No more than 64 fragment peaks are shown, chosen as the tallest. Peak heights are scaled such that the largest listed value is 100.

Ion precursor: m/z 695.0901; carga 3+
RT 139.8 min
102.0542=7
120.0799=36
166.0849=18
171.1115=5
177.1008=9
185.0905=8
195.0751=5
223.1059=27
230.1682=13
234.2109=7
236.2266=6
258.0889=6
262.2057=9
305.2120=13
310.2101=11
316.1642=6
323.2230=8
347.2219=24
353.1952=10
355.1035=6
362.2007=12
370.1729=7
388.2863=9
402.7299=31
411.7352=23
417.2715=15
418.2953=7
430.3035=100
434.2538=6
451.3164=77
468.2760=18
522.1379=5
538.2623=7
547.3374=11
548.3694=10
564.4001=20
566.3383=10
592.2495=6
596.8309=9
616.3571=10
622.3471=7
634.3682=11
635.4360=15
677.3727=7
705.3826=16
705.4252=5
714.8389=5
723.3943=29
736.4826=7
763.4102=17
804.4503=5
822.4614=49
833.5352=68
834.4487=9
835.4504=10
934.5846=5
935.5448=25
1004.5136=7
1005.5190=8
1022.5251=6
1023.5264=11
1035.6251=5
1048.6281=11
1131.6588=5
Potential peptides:
- [TMTpro]-GPYTVLLTTPTALK[TMTpro] | 0.99
Mods: a TMTpro tag on the N-terminus and a TMTpro tag on K14
Calculated mass: 2082.2586 Da
Mass error: -4.8 ppm
Measured neutral mass: 2082.248 Da
Order not shown by the fragments: G1-Y3
Annotated peaks:
| m/z | ion |
|---|---|
| 305.2120 | cleaved tag |
| 417.2715 | y5++ |
| 451.3164 | y1 |
| 564.4001 | y2 |
| 622.3471 | b3 |
| 635.4360 | y3 |
| 705.3826 | b4-H2O |
| 723.3943 | b4 |
| 736.4826 | y4 |
| 804.4503 | b5-H2O |
| 822.4614 | b5 |
| 833.5352 | y5 |
| 934.5846 | y6 |
| 935.5448 | b6 |
| 1035.6251 | y7 |
| 1048.6281 | b7 |
| 1131.6588 | b8-H2O |

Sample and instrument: Conditions of this sample: fraction: 6. enzyme=trypsin. Spectra were acquired by HCD fragmentation.